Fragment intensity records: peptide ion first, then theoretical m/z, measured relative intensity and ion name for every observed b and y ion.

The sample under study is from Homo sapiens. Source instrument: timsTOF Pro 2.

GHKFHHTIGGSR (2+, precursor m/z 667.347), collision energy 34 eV
(262.151 m/z, 50.0) y2
(323.183 m/z, 35.6) b3
(376.194 m/z, 41.5) y4
(470.251 m/z, 100.0) b4
(489.278 m/z, 77.1) y5
(590.326 m/z, 19.5) y6
(607.310 m/z, 8.5) b5
(727.385 m/z, 89.8) y7
(744.369 m/z, 24.6) b6
(864.443 m/z, 42.4) y8
(958.501 m/z, 17.8) b8
(1011.512 m/z, 43.2) y9
(1139.607 m/z, 8.5) y10

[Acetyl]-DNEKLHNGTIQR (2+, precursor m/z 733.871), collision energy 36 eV
(303.178 m/z, 61.8) y2
(529.225 m/z, 33.1) b4
(642.309 m/z, 33.8) b5
(688.374 m/z, 100.0) y6
(779.368 m/z, 43.4) b6
(825.433 m/z, 64.7) y7
(938.517 m/z, 32.3) y8

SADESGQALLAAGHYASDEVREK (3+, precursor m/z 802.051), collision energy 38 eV
(159.076 m/z, 11.6) b2
(274.103 m/z, 24.2) b3
(276.155 m/z, 10.5) y2
(403.146 m/z, 47.4) b4
(431.717 m/z, 47.4) y7++
(490.178 m/z, 35.8) b5
(531.325 m/z, 11.6) y4
(547.199 m/z, 31.6) b6
(617.297 m/z, 66.3) y10++
(645.807 m/z, 34.7) y11++
(660.367 m/z, 76.9) y5
(675.258 m/z, 34.7) b7
(681.326 m/z, 37.9) y12++
(716.844 m/z, 100.0) y13++
(736.344 m/z, 42.1) b15++
(746.295 m/z, 41.1) b8
(773.386 m/z, 45.3) y14++
(775.394 m/z, 11.6) y6
(829.928 m/z, 28.4) y15++
(859.379 m/z, 41.1) b9
(862.427 m/z, 30.5) y7
(865.447 m/z, 49.5) y16++
(929.476 m/z, 11.6) y17++
(933.464 m/z, 41.1) y8
(957.987 m/z, 46.3) y18++
(972.463 m/z, 36.8) b10
(1001.503 m/z, 62.1) y19++
(1066.024 m/z, 60.0) y20++
(1096.527 m/z, 54.7) y9
(1114.537 m/z, 64.2) b12
(1123.538 m/z, 37.9) y21++
(1129.520 m/z, 13.7) b22++
(1233.586 m/z, 29.5) y10
(1290.607 m/z, 61.0) y11
(1361.644 m/z, 28.4) y12
(1432.682 m/z, 11.6) y13
(1545.766 m/z, 29.5) y14

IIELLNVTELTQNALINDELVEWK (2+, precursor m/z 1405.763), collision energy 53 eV
(333.192 m/z, 13.8) y2
(462.235 m/z, 100.0) y3
(469.302 m/z, 78.2) b4
(561.303 m/z, 58.6) y4
(582.386 m/z, 51.7) b5
(674.387 m/z, 23.0) y5
(696.429 m/z, 81.6) b6
(795.497 m/z, 42.5) b7
(803.430 m/z, 34.5) y6
(918.457 m/z, 35.6) y7
(1025.588 m/z, 54.0) b9
(1032.500 m/z, 44.8) y8
(1138.672 m/z, 26.4) b10
(1145.584 m/z, 26.4) y9
(1239.719 m/z, 26.4) b11
(1258.668 m/z, 28.7) y10
(1329.705 m/z, 11.5) y11
(1367.778 m/z, 37.9) b12
(1443.748 m/z, 13.8) y12
(1481.821 m/z, 47.1) b13
(1552.858 m/z, 23.0) b14
(1665.942 m/z, 11.5) b15
(1672.854 m/z, 43.7) y14